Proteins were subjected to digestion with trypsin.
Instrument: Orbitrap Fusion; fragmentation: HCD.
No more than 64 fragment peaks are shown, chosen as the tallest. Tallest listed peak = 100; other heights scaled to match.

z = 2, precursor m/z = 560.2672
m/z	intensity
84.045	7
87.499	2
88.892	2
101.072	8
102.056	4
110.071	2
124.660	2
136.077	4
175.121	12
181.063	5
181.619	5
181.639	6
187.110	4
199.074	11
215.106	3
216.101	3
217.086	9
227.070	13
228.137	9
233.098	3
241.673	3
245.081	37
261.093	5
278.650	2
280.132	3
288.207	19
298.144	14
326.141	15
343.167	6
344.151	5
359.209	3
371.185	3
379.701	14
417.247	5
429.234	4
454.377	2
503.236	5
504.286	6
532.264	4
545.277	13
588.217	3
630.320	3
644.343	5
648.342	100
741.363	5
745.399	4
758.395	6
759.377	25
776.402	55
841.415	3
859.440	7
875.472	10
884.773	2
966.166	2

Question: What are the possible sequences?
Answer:
* EDVQSGSEIR	0.99

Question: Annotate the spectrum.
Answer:
ion	m/z
imm. E-H2O	84.045
imm. Q	101.072
a1	102.056
y1	175.121
DV-CO internal	187.110
DV internal	215.106
QS internal	216.101
a2	217.086
b2-H2O	227.070
VQ internal	228.137
b2	245.081
y2	288.207
b3-H2O	326.141
DVQ internal	343.167
b3	344.151
y7-H2O 2+	379.701
y8-H2O 2+	429.234
y4	504.286
y6	648.342
y7-H2O	758.395
y7-NH3	759.377
y7	776.402
y8	875.472